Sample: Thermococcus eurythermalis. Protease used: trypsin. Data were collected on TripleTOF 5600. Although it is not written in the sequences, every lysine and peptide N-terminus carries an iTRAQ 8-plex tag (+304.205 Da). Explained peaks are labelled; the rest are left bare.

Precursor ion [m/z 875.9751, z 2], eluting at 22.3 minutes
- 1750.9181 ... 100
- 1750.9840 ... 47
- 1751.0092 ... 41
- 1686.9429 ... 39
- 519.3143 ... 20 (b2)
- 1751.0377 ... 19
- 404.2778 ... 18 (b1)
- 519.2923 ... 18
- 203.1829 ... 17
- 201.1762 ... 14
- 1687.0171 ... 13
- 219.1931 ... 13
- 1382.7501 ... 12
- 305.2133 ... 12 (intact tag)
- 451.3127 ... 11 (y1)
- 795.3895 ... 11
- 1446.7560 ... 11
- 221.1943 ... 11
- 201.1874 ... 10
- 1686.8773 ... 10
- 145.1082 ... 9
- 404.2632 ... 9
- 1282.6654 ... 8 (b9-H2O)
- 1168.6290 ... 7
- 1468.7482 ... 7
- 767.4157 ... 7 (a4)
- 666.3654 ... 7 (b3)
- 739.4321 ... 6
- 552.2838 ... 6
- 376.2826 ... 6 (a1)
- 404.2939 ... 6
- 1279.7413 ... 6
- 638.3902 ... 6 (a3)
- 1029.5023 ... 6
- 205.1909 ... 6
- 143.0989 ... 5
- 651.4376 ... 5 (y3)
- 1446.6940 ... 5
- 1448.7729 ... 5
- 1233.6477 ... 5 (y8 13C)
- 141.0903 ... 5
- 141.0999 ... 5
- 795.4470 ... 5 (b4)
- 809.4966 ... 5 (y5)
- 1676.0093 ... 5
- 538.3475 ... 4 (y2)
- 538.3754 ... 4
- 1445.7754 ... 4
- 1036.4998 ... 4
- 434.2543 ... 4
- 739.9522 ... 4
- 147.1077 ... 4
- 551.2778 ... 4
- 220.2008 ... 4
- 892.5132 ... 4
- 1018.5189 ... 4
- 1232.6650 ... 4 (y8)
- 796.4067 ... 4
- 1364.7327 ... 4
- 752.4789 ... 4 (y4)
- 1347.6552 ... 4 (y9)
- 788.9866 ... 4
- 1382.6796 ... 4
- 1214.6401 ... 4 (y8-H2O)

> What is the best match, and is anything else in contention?
#1 VDFEM[Oxidation]GTLSK - almost certain

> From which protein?
2-amino-3-ketobutyrate CoA ligase (TEU_01095, A0A097QRF7), residues 232 to 241.

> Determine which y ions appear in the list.
y1, y2, y3, y4, y5, y8 and y9.

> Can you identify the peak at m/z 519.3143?
The peak at m/z 519.3143 belongs to b2, i.e. the first 2 residues (VD), charge 1+.